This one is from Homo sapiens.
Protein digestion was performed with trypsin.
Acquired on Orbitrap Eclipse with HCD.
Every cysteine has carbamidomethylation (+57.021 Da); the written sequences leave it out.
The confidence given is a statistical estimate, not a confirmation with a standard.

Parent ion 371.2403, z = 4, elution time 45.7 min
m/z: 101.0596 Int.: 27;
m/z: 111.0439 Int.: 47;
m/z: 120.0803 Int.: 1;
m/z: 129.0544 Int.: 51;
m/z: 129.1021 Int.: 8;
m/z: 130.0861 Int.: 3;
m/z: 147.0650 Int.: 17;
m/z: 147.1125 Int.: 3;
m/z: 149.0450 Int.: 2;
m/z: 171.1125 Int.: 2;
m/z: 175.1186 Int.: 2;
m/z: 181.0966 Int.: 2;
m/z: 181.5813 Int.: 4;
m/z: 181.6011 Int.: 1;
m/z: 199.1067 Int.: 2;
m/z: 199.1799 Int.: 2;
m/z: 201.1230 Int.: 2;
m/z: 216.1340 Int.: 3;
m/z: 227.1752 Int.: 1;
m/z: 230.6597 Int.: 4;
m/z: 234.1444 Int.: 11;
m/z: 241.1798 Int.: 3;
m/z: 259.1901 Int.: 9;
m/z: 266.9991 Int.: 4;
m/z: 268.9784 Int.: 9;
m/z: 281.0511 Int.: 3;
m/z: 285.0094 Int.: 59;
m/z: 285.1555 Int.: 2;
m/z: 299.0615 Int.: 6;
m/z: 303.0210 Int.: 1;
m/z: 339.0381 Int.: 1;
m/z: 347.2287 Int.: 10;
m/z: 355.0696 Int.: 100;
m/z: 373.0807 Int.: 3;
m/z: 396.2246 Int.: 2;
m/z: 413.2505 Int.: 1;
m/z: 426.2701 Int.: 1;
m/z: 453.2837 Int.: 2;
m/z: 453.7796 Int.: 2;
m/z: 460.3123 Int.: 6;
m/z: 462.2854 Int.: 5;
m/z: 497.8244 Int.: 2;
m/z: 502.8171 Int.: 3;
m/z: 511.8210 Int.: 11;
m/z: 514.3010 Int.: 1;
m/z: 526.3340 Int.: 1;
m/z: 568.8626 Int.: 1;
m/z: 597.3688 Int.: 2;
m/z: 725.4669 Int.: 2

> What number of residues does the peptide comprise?
14 amino acid residues.

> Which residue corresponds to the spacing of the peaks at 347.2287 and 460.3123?
Spacing 113.0836 -> leucine or isoleucine (L/I), residue mass 113.0841.

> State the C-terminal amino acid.
K (lysine).

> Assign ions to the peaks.
mz,ion
147.1125,y1 +K
234.1444,y2 +S
347.2287,y3 +I
460.3123,y4 +I
230.6597,y4 2+
413.2505,b4
526.3340,b5 +L
597.3688,b6 +A
725.4669,b7 +K
462.2854,b9 2+ +PT
511.8210,b10 2+ +V
129.1021,y1-H2O
130.0861,y1-NH3
216.1340,y2-H2O
396.2246,b4-NH3
453.2837,b9-H2O 2+
502.8171,b10-H2O 2+

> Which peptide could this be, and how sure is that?
* KLGNLAKPTVIISK (prob. 99%)

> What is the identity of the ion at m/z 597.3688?
m/z 597.3688 is identified as b6, representing the first 6 residues (KLGNLA), charge 1+.

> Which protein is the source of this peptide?
Myelin P2 protein (PMP2, P02689), residues 32 to 45.

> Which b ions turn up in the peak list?
b4, b5, b6, b7, b9 and b10.

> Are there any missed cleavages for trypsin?
Missed cleavage count: 1; located after K1.